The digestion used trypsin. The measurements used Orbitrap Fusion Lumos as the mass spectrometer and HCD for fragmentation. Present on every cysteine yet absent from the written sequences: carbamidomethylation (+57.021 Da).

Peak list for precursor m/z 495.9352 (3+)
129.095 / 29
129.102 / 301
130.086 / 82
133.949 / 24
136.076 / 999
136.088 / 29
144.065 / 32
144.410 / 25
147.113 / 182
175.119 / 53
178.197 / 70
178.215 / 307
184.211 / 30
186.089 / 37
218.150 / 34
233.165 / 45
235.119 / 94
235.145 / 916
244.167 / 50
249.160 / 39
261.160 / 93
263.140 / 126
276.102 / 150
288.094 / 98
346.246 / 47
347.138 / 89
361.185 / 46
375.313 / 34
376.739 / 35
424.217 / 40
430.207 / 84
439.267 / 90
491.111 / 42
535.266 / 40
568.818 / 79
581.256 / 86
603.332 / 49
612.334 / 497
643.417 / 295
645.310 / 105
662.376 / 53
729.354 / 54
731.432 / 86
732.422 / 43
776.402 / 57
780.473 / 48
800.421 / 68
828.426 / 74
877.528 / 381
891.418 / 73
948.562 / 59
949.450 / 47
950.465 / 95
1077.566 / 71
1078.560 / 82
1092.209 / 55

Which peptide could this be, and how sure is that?
YVSGMAPHPSLAKK [very high]

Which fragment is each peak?
129.102 = y1-H2O, 130.086 = y1-NH3, 136.076 = Imm-Y, 147.113 = y1, 235.119 = internal PH, 235.145 = a2, 263.140 = b2, 276.102 = internal SGM, 346.246 = y3, 347.138 = internal SGMA, 439.267 = y8++, 568.818 = y11++, 603.332 = y12-H2O++, 612.334 = y12++, 643.417 = y6, 780.473 = y7, 877.528 = y8, 948.562 = y9